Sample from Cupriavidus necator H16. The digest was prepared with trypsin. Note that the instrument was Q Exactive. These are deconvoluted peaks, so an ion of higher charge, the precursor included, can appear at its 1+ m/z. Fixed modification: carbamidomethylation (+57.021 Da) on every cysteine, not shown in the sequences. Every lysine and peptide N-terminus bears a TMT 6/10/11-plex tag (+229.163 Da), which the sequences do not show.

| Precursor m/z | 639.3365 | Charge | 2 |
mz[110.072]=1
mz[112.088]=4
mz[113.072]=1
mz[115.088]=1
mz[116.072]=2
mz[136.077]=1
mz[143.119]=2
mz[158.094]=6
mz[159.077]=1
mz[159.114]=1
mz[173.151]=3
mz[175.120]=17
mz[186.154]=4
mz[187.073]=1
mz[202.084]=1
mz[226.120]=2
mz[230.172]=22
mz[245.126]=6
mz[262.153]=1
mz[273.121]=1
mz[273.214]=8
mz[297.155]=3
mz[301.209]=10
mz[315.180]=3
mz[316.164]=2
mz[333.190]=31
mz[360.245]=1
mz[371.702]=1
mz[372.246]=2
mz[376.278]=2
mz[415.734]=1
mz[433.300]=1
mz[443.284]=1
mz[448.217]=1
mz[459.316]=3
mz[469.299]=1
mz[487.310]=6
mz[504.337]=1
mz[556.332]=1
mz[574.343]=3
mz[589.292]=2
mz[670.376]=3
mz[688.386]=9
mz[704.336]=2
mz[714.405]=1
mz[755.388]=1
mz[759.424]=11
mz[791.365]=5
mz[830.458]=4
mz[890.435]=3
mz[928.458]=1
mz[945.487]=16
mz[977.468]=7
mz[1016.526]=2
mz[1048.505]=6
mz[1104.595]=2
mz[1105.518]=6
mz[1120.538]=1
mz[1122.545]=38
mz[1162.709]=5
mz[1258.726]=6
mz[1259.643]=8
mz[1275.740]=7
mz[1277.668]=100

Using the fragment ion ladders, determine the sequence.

The neutral mass calculated from the precursor m/z 639.3365 and charge 2+ is 1276.658 Da.

The y-ion series, read from the C-terminus, with a start of 19.018 (water plus a proton):
y1 175.120: +156.102 = R
y2 262.153: +87.033 = S
y3 333.190: +71.037 = A
y4 448.217: +115.027 = D
y ion 704.336: +256.119 = possibly Q + Q
y ion 791.365: +87.029 = S
y ion 890.435: +99.070 = V
y ion 977.468: +87.033 = S
Last y -> MH+ (whole peptide): 300.20 = A with the terminal +229.16

The b ladder begins at 1.007 (a proton) and is read from the N-terminus:
b1 301.209: +300.202 = A with the terminal +229.16
b3 487.310: +186.101 = possibly S + V
b4 574.343: +87.033 = S
b5 688.386: +114.043 = N
b6 759.424: +71.038 = A
b7 830.458: +71.034 = A
b8 945.487: +115.029 = D
b9 1016.526: +71.039 = A
Whole peptide (MH+, less water) minus the last b ion: 243.13 = possibly R + S

Sequence matched: ASVSNAADASR (theoretical mass 1276.657 Da).

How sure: 99%
Assigned peaks: 112.088 [R-NH3 immonium] | 158.094 [y1-NH3] | 159.077 [internal AS] | 175.120 [y1] | 187.073 [internal AD] | 202.084 [internal SN] | 230.172 [cleaved tag] | 245.126 [y2-NH3] | 262.153 [y2] | 273.121 [internal SNA] | 273.214 [a1] | 301.209 [b1] | 315.180 [y3-H2O] | 316.164 [y3-NH3] | 333.190 [y3] | 360.245 [a2] | 448.217 [y4] | 459.316 [a3] | 469.299 [b3-H2O] | 487.310 [b3] | 556.332 [b4-H2O] | 574.343 [b4] | 670.376 [b5-H2O] | 688.386 [b5] | 704.336 [y7] | 759.424 [b6] | 791.365 [y8] | 830.458 [b7] | 890.435 [y9] | 928.458 [b8-NH3] | 945.487 [b8] | 977.468 [y10] | 1016.526 [b9] | 1277.668 [prec]